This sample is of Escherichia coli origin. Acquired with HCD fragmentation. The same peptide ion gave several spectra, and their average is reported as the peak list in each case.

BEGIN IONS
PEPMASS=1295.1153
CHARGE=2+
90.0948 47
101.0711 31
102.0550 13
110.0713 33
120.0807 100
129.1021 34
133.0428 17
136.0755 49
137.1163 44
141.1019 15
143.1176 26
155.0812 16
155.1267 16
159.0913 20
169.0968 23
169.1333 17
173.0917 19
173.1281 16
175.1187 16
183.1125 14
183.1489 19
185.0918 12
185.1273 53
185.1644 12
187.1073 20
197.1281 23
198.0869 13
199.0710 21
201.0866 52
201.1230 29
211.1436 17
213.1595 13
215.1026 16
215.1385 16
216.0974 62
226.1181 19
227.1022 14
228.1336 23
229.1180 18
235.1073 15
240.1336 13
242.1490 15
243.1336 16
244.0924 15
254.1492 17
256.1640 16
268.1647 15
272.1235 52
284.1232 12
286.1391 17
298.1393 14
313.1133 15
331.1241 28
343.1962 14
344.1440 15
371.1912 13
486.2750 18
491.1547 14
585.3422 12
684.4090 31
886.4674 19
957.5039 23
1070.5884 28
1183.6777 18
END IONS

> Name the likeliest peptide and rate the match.
* AEAVC[Carbamidomethyl]SQDAMDDIILASDVVMVAR[Label:13C(6)15N(4)] 0.99

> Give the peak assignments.
- 101.0711: imm(Q)
- 102.0550: imm(E)
- 133.0428: imm(C(cam))
- 173.0917: a2
- 185.1273: y1
- 201.0866: b2
- 256.1640: y2
- 272.1235: b3
- 313.1133: SQD-H2O internal
- 331.1241: SQD internal
- 343.1962: a4
- 344.1440: DDI internal
- 371.1912: b4
- 486.2750: y4
- 491.1547: C[Carbamidomethyl]SQD internal
- 585.3422: y5
- 684.4090: y6
- 886.4674: y8
- 957.5039: y9
- 1070.5884: y10
- 1183.6777: y11

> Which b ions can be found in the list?
b2, b3 and b4.